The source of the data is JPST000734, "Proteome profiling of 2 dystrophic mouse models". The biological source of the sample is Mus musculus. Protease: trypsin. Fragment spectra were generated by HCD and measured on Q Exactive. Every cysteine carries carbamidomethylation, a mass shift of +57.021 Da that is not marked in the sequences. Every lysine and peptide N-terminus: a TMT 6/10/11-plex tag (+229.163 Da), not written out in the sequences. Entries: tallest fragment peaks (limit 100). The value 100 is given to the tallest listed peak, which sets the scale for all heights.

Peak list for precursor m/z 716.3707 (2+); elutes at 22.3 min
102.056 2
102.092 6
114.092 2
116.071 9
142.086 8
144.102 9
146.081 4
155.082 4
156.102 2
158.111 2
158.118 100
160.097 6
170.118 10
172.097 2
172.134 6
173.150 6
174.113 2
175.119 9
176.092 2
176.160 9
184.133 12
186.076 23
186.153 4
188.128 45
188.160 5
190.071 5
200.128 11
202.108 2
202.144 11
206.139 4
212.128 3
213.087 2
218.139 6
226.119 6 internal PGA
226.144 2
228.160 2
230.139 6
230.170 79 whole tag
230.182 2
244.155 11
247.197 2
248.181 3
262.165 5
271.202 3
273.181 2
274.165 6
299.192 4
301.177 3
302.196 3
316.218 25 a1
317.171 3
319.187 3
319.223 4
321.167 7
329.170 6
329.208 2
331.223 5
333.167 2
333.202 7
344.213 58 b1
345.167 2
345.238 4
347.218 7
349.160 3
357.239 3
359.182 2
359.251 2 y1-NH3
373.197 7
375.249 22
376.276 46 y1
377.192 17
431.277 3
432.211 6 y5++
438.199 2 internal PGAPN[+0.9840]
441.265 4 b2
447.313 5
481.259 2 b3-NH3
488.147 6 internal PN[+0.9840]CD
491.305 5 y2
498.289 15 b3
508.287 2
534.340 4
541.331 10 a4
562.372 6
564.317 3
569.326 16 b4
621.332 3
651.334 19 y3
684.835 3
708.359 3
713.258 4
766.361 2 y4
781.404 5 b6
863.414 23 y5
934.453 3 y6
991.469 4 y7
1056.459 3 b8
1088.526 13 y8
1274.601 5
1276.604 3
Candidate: NPGAPN[+0.9840]CDK 99%
PTMs: deamidation on N6
Elemental formula: C54[13C]8H100N14[15N]2O20S
Calculated mass: 1430.7230 Da
Error: +2.7 ppm
Intensity explained: 40%
Backbone bonds with an ion: 8 of 8
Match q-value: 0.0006
From protein: Sarcalumenin (Srl, Q7TQ48)
Protein positions: 450-458
Taxon: Mus musculus
Neutral mass: 1430.727 Da